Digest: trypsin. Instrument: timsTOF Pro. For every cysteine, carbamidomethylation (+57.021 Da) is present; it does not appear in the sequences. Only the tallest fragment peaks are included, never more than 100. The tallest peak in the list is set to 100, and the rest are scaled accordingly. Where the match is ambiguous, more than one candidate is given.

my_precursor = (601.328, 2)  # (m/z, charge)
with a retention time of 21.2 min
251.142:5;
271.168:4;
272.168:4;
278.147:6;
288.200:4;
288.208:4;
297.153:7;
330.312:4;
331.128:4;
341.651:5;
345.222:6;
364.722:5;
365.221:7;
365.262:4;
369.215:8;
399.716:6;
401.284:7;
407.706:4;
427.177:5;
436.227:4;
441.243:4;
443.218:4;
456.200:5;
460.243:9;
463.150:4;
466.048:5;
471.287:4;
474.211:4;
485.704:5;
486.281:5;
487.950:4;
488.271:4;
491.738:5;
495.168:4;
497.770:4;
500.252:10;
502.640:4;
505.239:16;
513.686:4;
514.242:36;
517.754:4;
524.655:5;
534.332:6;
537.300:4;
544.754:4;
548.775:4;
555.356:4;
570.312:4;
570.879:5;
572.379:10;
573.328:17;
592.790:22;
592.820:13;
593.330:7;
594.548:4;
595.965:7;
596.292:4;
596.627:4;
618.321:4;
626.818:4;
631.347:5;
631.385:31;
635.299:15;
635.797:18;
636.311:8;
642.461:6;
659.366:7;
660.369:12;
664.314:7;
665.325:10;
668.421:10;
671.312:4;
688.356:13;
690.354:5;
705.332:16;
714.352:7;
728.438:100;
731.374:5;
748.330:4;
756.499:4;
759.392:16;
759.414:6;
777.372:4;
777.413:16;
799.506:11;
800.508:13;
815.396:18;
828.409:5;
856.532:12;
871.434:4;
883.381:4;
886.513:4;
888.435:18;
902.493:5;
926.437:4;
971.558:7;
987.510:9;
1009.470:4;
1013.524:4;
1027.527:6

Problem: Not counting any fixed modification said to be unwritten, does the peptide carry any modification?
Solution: No reportable modification.

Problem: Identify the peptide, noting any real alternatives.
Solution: ETDKPPFVIR (prob. 0.99)

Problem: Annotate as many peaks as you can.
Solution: y2 = 288.20, y4 = 534.33, y5 = 631.39, y6 = 728.44, y6 2+ = 364.72, y7 = 856.53, y8 = 971.56, y8 2+ = 486.28, b4 = 474.21, b9 = 1027.53, b4-H2O = 456.20, int(PPFV) = 441.24

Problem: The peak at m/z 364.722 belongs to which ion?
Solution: The ion y6 2+ accounts for m/z 364.722: the last 6 residues (PPFVIR), charge 2+.

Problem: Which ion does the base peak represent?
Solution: mz=728.438; ion=y6; description=the last 6 residues (PPFVIR), charge 1+

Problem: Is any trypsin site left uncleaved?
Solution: There are none.

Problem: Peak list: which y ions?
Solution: y2, y4, y5, y6, y7 and y8.